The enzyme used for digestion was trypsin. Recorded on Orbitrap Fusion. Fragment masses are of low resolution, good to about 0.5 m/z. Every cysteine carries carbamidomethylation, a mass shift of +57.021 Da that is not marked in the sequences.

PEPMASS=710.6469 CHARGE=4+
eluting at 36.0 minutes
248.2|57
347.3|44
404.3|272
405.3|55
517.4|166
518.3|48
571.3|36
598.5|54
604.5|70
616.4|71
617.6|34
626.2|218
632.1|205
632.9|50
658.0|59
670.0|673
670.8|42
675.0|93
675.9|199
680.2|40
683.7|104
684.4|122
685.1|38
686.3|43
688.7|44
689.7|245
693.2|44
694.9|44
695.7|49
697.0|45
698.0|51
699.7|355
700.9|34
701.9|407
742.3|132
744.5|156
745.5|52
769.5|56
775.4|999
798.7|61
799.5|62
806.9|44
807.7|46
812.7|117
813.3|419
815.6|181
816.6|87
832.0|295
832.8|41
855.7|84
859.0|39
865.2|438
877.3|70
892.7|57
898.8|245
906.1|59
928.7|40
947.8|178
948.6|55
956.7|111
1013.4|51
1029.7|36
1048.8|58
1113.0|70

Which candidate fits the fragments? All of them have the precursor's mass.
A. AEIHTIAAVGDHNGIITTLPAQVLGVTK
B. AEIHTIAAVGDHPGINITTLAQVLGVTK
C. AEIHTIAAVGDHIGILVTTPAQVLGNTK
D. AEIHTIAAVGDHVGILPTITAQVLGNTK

(B)
The matched b and y ions number 24 for A, 29 for B, 16 for C and 13 for D.

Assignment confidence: 0.99
Assignments: 248.2 [y2]; 347.3 [y3]; 404.3 [y4]; 405.3 [y4 13C]; 517.4 [y5]; 518.3 [y5 13C]; 616.4 [y6]; 617.6 [y6 13C]; 675.9 [b20^3]; 699.7 [b21^3]; 742.3 [b22^3 or b15^2]; 744.5 [y7]; 745.5 [y7 13C]; 775.4 [b23^3]; 813.3 [y16^2]; 815.6 [y8]; 816.6 [y8 13C]; 832.0 [b25^3]; 855.7 [b17^2]; 865.2 [b26^3]; 898.8 [b27^3]; 906.1 [b18^2]; 928.7 [y9]; 947.8 [b19-H2O^2]; 956.7 [b19^2]; 1029.7 [y10]; 1048.8 [b21^2]